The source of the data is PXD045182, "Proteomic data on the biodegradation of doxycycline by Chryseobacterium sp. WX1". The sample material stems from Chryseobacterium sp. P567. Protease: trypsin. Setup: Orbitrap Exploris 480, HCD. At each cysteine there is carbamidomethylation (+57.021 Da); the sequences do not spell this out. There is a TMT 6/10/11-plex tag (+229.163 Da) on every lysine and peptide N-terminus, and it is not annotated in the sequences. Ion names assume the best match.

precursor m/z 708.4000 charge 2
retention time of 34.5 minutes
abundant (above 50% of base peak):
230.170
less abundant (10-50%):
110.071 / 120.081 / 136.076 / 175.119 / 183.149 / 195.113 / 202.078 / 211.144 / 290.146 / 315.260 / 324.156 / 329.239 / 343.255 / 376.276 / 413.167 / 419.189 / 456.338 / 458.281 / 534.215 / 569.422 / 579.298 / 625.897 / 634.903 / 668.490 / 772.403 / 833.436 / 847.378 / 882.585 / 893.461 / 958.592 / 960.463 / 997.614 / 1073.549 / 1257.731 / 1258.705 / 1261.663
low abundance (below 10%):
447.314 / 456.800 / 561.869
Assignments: y1 (175.12), y2 (290.15), y3 (419.19), y4 (534.22), y7 (847.38), y8 (960.46), y9 (1073.55), b1 (343.26), b2 (456.34), b3 (569.42), b4 (668.49), b6 (882.59), b7 (997.61), a1 (315.26), intact tag (230.17)
Assignment: IIIVVDDEDR
Estimated confidence: very high
Mods: only the fixed ones
Molecular formula: C59[13C]4H107N14[15N]O21
Monoisotopic mass: 1414.7870 Da
Intensity explained: 51%
Cleavages seen: 8 of 9
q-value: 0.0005